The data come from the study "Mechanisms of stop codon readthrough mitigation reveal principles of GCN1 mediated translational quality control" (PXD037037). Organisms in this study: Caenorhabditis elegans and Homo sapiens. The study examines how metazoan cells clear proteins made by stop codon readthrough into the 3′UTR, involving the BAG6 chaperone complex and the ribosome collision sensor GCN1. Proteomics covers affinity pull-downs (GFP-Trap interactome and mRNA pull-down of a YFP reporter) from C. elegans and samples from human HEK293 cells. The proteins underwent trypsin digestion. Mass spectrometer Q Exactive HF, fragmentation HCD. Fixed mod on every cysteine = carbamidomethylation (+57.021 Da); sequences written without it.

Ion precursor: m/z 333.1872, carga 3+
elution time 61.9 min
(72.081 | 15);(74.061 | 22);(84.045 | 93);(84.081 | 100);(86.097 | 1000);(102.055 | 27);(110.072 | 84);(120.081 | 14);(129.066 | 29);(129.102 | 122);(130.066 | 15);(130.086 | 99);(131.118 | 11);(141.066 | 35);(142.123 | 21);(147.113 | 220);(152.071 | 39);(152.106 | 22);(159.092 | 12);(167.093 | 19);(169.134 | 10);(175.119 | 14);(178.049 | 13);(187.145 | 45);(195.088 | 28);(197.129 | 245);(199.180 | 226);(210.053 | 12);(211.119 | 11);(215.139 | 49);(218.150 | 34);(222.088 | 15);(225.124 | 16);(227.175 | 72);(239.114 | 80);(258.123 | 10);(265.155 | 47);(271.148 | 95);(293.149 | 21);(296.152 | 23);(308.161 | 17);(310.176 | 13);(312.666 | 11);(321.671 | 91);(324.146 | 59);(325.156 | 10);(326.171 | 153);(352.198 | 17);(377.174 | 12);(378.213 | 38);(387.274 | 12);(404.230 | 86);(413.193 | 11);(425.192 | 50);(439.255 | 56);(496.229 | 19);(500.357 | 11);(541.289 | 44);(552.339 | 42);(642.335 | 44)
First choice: ELLTHWAK
Estimated probability: 0.99
PTMs: none | Formula: C47H72N12O12 | Precursor error: +0.5 ppm | Backbone bonds with an ion: 6 of 7 | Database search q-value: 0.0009 | From protein: NADH dehydrogenase [ubiquinone] 1 beta subcomplex subunit 9 (C16A3.5, Q18036) | Protein positions: 131-138 | Residues whose order the peaks leave open: E1-L2
Peak assignments:
m/z 74.06: y1^2
m/z 84.05: immonium E-H2O
m/z 84.08: immonium K-NH3
m/z 86.10: immonium L/I
m/z 102.06: a1
m/z 110.07: immonium H
m/z 129.10: y1-H2O
m/z 130.09: y1-NH3
m/z 147.11: y1
m/z 159.09: immonium W
m/z 199.18: LL-CO internal
m/z 211.12: TH-CO internal
m/z 215.14: a2
m/z 218.15: y2
m/z 225.12: b2-H2O
m/z 227.18: LL internal
m/z 239.11: TH internal
m/z 258.12: WA internal
m/z 271.15: y4^2
m/z 296.15: HW-CO internal
m/z 312.67: y5-H2O^2
m/z 321.67: y5^2
m/z 324.15: HW internal
m/z 352.20: LTH internal
m/z 378.21: y6^2
m/z 404.23: y3
m/z 425.19: THW internal
m/z 439.26: b4-H2O
m/z 496.23: THWA internal
m/z 541.29: y4
m/z 642.34: y5